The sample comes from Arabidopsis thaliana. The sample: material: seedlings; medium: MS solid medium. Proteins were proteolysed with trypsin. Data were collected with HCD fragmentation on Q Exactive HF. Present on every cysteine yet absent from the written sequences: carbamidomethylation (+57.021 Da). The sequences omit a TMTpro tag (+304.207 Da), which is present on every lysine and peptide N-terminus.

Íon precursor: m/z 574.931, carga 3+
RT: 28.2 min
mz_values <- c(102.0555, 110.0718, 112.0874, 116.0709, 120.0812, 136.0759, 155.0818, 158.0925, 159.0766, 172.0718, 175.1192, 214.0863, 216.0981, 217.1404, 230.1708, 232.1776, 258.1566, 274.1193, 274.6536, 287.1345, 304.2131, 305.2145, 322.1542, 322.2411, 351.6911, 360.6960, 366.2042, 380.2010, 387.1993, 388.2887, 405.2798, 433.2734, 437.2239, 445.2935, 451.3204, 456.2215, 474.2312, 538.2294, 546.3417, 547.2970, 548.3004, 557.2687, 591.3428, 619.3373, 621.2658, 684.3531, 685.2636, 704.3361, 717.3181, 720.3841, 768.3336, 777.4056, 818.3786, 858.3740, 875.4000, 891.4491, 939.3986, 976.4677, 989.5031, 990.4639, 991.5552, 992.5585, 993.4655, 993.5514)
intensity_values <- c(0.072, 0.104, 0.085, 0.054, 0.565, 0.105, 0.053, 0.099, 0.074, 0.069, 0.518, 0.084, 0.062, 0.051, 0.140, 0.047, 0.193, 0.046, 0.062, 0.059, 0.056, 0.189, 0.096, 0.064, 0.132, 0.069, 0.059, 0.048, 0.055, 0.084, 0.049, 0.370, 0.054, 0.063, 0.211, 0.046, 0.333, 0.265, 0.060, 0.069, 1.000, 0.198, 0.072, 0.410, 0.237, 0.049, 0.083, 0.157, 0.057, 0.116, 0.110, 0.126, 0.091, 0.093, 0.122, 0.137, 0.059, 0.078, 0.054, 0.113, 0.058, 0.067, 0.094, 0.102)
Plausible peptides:
#1 QDATGNFM[+15.9949]SEM[+15.9949]R, 0.99
Modifications: oxidation on M8 and oxidation on M11; Share of listed intensity explained: 63%; Cleavages seen: 10 of 11; Precursor neutral mass: 1721.771 Da; Stretches of unproven order: S9-E10
Peak identities: E immonium = 102.0555, R-NH3 immonium = 112.0874, F immonium = 120.0812, y(1)-NH3 = 158.0925, internal-TG = 159.0766, internal-GN = 172.0718, y(1) = 175.1192, y(2)-CH4SO = 258.1566, cleaved tag = 305.2145, y(2) = 322.1542, y(3)-CH4SO = 387.1993, a(1) = 405.2798, b(1) = 433.2734, y(4)-CH4SO = 474.2312, y(4) = 538.2294, b(2) = 548.3004, a(3) = 591.3428, b(3) = 619.3373, y(5)-CH4SO = 621.2658, y(5) = 685.2636, b(4) = 720.3841, y(6)-CH4SO = 768.3336, b(5) = 777.4056, b(6) = 891.4491, y(8)-CH4SO = 939.3986